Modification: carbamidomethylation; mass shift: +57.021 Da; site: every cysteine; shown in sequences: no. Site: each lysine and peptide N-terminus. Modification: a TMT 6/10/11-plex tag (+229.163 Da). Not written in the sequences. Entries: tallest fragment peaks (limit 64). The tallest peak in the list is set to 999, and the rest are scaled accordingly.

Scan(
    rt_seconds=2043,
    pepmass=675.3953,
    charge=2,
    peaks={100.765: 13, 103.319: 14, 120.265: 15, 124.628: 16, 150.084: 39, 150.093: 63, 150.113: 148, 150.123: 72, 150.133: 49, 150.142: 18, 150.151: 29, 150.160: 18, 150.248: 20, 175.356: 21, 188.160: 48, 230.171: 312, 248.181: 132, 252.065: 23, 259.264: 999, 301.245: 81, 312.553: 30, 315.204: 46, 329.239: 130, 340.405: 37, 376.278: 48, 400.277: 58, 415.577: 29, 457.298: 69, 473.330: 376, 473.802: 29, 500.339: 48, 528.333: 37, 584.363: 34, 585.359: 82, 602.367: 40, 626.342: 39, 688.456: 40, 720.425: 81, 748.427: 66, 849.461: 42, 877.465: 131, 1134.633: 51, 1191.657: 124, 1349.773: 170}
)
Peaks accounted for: cleaved tag = 230.171, a1 = 301.245, b1 = 329.239, y1 = 376.278, b2 = 400.277, b3 = 457.298, y2 = 473.330, a4 = 500.339, b4 = 528.333, y3-H2O = 584.363, b5 = 585.359, y3 = 602.367, a6 = 720.425, b6 = 748.427, b7 = 877.465
Top candidate: VAGAGYEPK, 0.99
Modified residues: only the fixed ones
Elemental formula: C56[13C]8H102N12[15N]2O17
Calculated mass: 1348.7756 Da
Precursor mass error: +0.3 ppm
Explained intensity: 40%
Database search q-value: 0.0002
From protein: Calcium-transporting ATPase (yloB, O34431)
Residues: 350-358
Neutral mass: 1348.776 Da

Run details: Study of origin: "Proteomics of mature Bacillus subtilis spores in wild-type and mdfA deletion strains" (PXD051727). Sample species: Bacillus subtilis PY79. Proteins were subjected to digestion with trypsin. The data come from Orbitrap Fusion.